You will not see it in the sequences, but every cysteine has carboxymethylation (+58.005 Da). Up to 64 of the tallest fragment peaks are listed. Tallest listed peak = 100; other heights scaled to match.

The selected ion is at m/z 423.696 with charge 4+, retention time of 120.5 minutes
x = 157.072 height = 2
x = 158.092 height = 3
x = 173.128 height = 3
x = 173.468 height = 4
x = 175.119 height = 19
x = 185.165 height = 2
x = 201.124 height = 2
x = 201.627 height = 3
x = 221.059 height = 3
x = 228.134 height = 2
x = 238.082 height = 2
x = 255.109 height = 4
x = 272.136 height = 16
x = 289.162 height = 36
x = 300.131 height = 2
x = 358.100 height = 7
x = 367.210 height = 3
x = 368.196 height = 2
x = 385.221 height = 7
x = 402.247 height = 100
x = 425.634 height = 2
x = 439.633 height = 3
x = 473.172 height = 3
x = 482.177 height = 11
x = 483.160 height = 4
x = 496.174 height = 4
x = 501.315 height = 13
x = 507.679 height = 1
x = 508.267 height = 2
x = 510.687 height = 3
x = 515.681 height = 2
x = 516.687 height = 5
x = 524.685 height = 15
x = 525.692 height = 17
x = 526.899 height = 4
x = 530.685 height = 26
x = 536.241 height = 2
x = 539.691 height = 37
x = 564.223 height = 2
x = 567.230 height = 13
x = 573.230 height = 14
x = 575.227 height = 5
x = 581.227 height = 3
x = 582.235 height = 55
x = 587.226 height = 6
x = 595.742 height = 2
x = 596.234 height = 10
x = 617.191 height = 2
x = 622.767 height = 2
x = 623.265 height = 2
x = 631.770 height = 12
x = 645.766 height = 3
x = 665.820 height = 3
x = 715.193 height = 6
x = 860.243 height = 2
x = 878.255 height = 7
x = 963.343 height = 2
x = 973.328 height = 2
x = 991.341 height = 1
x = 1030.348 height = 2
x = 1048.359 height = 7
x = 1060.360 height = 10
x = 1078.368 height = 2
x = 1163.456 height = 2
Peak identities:
175.119 y1
289.162 y2
402.247 y3
201.627 y3 2+
501.315 y4
665.820 y11 2+
201.124 b2
715.193 b6
878.255 b7
991.341 b8
1078.368 b9
158.092 y1-NH3
272.136 y2-NH3
385.221 y3-NH3
860.243 b7-H2O
973.328 b8-H2O
1060.360 b9-H2O
173.128 a2
963.343 a8
228.134 int(LN)
Peptide: LSCAEDYLSLVLNR and a calcium ion in place of two protons (+37.947 Da), position not fixed by the fragments [90%]
Observed mass: 1690.755 Da

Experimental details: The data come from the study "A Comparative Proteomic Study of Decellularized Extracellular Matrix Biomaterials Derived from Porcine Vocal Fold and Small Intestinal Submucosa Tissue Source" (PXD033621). The sample derives from Sus scrofa. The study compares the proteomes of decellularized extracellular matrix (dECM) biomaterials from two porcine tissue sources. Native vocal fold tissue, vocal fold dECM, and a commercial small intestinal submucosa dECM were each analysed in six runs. Conditions of this sample: material: vocal fold; treatment: native (not decellularized). The peptides result from digestion with trypsin. The data come from Orbitrap Fusion.